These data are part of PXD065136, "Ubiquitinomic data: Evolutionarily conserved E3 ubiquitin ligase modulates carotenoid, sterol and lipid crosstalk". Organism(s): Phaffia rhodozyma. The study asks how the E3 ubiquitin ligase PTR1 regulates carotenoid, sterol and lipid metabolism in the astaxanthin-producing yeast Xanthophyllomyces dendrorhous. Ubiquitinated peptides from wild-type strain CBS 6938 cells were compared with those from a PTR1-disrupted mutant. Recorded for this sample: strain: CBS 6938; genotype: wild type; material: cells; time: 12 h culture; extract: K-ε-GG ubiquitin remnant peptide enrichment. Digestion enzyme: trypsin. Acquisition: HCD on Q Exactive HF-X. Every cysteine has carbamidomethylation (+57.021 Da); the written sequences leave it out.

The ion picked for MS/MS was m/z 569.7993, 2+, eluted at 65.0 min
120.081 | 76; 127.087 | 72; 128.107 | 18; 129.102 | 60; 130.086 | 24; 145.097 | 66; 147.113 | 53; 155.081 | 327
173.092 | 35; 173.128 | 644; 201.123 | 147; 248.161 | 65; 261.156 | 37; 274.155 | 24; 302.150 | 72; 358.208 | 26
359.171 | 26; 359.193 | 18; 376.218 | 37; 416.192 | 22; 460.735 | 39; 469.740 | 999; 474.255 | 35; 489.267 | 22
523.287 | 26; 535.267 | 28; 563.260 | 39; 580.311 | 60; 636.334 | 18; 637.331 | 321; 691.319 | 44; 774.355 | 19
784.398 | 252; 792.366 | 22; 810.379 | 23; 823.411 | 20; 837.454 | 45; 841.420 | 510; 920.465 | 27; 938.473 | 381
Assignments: 147.11 is y1, 248.16 is y2, 376.22 is y3, 523.29 is y4, 580.31 is y5, 637.33 is y6, 784.40 is y7, 841.42 is y8, 938.47 is y9, 469.74 is y9^2, 201.12 is b2, 129.10 is y1-H2O, 130.09 is y1-NH3, 358.21 is y3-H2O, 359.19 is y3-NH3, 823.41 is y8-H2O, 920.47 is y9-H2O, 460.74 is y9-H2O^2, 173.13 is a2, 127.09 is internal PG-CO, 155.08 is internal PG, 302.15 is internal PGF, 359.17 is internal PGFG, 416.19 is internal PGFGG, 563.26 is internal PGFGGF, 120.08 is imm(F)
Sequence: TVPGFGGFQTK - 99%
PTMs: none
Precursor error: +1.9 ppm
Bond coverage: 9 of 10
Precursor neutral mass: 1137.584 Da
Order taken from the database: T1-V2